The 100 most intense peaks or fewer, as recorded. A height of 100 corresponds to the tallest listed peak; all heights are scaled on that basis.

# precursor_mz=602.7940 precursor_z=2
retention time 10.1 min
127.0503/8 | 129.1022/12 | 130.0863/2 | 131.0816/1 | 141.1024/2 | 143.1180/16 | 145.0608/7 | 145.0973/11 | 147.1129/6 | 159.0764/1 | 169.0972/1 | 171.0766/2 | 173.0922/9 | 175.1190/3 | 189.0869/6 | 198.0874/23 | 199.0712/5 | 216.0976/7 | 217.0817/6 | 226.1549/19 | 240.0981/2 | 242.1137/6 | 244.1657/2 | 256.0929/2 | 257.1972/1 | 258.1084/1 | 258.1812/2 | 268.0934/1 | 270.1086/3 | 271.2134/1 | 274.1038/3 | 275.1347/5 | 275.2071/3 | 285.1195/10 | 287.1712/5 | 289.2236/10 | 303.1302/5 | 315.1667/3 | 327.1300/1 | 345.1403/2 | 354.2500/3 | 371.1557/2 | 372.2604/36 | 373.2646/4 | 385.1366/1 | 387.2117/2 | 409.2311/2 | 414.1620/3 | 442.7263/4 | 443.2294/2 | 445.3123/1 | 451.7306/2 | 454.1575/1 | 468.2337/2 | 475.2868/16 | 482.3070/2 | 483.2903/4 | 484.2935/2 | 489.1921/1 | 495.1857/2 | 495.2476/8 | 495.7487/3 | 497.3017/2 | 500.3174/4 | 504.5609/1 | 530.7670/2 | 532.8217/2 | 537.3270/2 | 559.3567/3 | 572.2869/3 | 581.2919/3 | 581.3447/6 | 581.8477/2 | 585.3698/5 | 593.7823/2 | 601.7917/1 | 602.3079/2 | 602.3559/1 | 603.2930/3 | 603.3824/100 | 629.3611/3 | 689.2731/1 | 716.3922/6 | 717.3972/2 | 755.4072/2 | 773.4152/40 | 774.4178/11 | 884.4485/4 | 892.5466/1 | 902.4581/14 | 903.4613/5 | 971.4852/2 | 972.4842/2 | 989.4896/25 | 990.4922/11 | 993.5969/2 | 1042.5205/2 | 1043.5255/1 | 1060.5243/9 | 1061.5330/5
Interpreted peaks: y1 147.11, y2 275.21, y3 372.26, y4 500.32, y5 629.36, y6 716.39, y7 773.42, y7(2+) 387.21, y8 902.46, y8(2+) 451.73, y9 989.49, y9(2+) 495.25, y10 1060.52, y10(2+) 530.77, b1 145.06, b2 216.10, b3 303.13, b5 489.19, y1-H2O 129.10, y1-NH3 130.09, y2-H2O 257.20, y2-NH3 258.18, y3-H2O 354.25, y4-H2O 482.31, y4-NH3 483.29, y7-H2O 755.41, y8-H2O 884.45, y8-H2O(2+) 442.73, y9-H2O 971.49, y10-H2O 1042.52, b2-H2O 198.09, b3-H2O 285.12, b4-H2O 414.16, a3 275.13, precursor-H2O(2+) 593.78, internal-AS-CO 131.08, internal-AS 159.08, internal-SE-CO 189.09, internal-SE-H2O 199.07, internal-SE 217.08, internal-PK 226.15, internal-EQ-H2O 240.10, internal-SEG-H2O 256.09, internal-EQ 258.11, internal-SEG 274.10, internal-SEQ-H2O 327.13, internal-SEQ 345.14, y3 13C 373.26, y8-H2O(2+) 13C 443.23, y4-NH3 13C 484.29, y9(2+) 13C 495.75, y6 13C 717.40, y7 13C 774.42, y8 13C 903.46, y9-H2O 13C 972.48, y9 13C 990.49, y10-H2O 13C 1043.53, y10 13C 1061.53
Top candidate: [Carbamyl]-TASEGSEQPKK [almost certain, 99%]
Elemental formula: C48H81N15O21; Theoretical neutral mass: 1203.5731 Da; Precursor mass error: +0.3 ppm; Intensity explained: 59%; Organism: Homo sapiens; Measured neutral mass: 1203.573 Da

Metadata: Taxonomy: Homo sapiens. Sample details: clinical group: histologically normal; time: adult; material: CD4+ T cells; extract: basic reversed-phase peptide fractionation; method: basic reversed-phase fractionation, LTQ Orbitrap Elite; fraction: 19. Proteins were digested with trypsin. The fragments were produced by HCD.